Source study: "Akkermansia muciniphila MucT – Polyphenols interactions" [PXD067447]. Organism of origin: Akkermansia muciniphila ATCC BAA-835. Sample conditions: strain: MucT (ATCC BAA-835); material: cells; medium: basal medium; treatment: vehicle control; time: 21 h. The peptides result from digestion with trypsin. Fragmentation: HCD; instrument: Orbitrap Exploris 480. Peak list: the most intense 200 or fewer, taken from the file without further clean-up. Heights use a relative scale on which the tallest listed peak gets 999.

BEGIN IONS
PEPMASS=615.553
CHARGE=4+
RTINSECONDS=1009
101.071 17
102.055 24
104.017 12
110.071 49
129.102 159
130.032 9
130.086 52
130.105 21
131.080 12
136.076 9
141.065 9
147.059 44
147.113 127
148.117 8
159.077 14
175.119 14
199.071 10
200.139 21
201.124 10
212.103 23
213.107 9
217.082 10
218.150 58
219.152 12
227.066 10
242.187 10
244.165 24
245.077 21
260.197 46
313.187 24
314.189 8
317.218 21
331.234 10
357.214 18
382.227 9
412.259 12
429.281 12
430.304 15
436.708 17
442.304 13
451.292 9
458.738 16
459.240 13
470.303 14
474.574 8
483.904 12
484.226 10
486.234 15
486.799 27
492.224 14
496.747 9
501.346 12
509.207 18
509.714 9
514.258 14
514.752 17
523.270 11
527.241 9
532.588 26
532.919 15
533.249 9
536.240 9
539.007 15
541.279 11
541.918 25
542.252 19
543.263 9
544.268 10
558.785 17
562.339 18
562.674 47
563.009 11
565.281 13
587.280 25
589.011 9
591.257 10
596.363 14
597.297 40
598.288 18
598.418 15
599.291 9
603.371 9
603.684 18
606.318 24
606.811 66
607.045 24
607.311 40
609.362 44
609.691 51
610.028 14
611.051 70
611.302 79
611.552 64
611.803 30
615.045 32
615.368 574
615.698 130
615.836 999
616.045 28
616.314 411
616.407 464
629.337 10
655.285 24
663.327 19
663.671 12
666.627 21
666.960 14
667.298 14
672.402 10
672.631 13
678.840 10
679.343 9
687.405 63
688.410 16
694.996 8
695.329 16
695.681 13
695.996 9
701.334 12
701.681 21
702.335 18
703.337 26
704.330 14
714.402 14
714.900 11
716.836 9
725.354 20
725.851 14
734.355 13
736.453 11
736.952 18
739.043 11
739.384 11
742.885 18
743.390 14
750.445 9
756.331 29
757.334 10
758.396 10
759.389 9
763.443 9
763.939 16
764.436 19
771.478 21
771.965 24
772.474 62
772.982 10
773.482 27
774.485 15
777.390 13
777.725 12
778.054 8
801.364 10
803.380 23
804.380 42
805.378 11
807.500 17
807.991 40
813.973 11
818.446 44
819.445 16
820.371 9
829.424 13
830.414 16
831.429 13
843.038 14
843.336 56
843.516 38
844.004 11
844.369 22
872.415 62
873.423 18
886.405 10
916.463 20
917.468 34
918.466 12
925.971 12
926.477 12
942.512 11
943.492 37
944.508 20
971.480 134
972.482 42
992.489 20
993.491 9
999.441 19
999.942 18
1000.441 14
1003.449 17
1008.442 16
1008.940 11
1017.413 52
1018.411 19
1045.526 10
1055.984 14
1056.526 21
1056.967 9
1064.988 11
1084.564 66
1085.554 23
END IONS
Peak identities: 147.113 -> y1, 218.150 -> y2, 331.234 -> y3, 501.346 -> y5, 687.405 -> y7, 818.446 -> y8, 992.489 -> y9, 496.747 -> y9^2, 565.281 -> y10^2, 678.840 -> y12^2, 742.885 -> y13^2, 541.279 -> y14^3, 925.971 -> y17^2, 663.327 -> y18^3, 739.043 -> y20^3, 777.390 -> y21^3, 245.077 -> b2, 734.355 -> b13^2, 1008.442 -> b18^2, 672.631 -> b18^3, 1064.988 -> b19^2, 129.102 -> y1-H2O, 130.086 -> y1-NH3, 200.139 -> y2-H2O, 201.124 -> y2-NH3, 917.468 -> y17-NH3^2, 227.066 -> b2-H2O, 591.257 -> b5-H2O, 820.371 -> b8-H2O, 543.263 -> b10-H2O^2, 725.354 -> b13-H2O^2, 999.441 -> b18-H2O^2, 1055.984 -> b19-H2O^2, 102.055 -> a1, 217.082 -> a2, 611.051 -> parent-H2O^4, 611.302 -> parent-NH3^4, 110.071 -> imm. H, 130.105 -> y1-H2O isotope, 148.117 -> y1 isotope, 219.152 -> y2 isotope, 611.552 -> parent-NH3^4 isotope, 611.803 -> parent-NH3^4 2nd isotope, 679.343 -> y12^2 isotope, 688.410 -> y7 isotope, 725.851 -> b13-H2O^2 isotope, 739.384 -> y20^3 isotope, 743.390 -> y13^2 isotope, 777.725 -> y21^3 isotope, 778.054 -> y21^3 2nd isotope, 819.445 -> y8 isotope, 926.477 -> y17^2 isotope, 993.491 -> y9 isotope, 999.942 -> b18-H2O^2 isotope, 1000.441 -> b18-H2O^2 2nd isotope, 1008.940 -> b18^2 isotope
Possible sequences:
1. EDLNHTGAHKLNHC[Propionamide]MGEGLLAK (fairly high, 90%)
Mods: propionamide on C14
Intensity explained: 21%
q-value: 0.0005
From protein: Tryptophan synthase beta chain (trpB, B2UM74)
Taxon: Akkermansia muciniphila